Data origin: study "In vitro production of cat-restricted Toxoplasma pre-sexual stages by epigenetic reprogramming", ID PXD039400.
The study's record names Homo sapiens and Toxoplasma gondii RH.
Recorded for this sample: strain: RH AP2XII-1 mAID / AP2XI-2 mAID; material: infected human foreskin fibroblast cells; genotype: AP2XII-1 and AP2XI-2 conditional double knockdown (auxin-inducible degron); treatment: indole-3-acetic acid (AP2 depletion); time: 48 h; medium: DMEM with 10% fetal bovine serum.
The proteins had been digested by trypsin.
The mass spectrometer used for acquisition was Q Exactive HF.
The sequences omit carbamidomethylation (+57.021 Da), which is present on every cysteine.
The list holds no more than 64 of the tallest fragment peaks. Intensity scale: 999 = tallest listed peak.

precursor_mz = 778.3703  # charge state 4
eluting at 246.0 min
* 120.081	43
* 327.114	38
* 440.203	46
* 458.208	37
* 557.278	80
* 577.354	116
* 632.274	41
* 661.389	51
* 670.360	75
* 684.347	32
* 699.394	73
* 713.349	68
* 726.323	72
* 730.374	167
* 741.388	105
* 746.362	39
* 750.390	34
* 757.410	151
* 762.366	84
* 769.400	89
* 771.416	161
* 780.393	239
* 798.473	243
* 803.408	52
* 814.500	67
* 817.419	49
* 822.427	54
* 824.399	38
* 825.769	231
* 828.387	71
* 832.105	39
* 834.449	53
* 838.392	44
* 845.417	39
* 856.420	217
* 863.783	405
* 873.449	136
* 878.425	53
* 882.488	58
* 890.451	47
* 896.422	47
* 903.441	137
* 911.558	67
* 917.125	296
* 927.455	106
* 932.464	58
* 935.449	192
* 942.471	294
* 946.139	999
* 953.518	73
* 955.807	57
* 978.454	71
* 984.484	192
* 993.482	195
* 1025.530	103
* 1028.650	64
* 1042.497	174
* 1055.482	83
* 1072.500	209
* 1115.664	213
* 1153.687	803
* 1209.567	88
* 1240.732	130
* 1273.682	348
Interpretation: SPCIVLADADLDNAVEFAHHGVFYHQGQ (0.99)
Modifications: only the fixed ones
Elemental formula: C138H200N38O43S
Theoretical neutral mass: 3109.4352 Da
Matched intensity: 20%
Bonds covered: 14 of 27
Protein: Aldehyde dehydrogenase 1A1 (ALDH1A1, P00352)
Location: 274-301
Specificity: one end was not made by the enzyme
Residues the ladder does not order: S1-I4, D12-A14, V15-A18, V22-F23, Y24-Q28
Assignments: 120.081 = immonium F, 327.114 = b3-H2O, 440.203 = b4-H2O, 458.208 = b4, 557.278 = b5, 632.274 = y5, 670.360 = b6, 741.388 = b7, 828.387 = y14²⁺, 856.420 = b8, 878.425 = y7, 927.455 = b9, 935.449 = y8, 978.454 = y17²⁺, 1042.497 = b10, 1055.482 = y9-NH3, 1072.500 = y9, 1209.567 = y10